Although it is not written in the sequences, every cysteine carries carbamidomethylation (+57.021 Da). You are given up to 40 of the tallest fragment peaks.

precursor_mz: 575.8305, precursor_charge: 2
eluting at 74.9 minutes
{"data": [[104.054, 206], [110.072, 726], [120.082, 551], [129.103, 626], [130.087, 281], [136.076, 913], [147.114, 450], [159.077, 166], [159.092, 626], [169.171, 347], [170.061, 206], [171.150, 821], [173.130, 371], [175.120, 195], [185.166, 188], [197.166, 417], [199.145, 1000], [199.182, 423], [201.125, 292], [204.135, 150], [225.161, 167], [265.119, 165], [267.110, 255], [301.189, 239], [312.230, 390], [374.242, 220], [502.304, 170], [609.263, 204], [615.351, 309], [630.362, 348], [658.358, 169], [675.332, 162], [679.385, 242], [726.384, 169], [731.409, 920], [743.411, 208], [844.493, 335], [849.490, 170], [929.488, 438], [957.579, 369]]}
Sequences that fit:
* LSTGLANTFVK, probability 0.75
* anything else, probability 0.25
Precursor neutral mass: 1149.646 Da
Identified fragments: immonium F = 120.08, y1-H2O = 129.10, y1-NH3 = 130.09, y1 = 147.11, a2 = 173.13, b2 = 201.13, y6 = 679.39, y8 = 849.49

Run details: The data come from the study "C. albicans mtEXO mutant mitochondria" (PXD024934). The sample was obtained from Candida albicans. Conditions of this sample: material: isolated mitochondria; extract: FASP trypsin digest. Protease for the digest: trypsin. Fragmentation: HCD; instrument: LTQ Orbitrap Elite.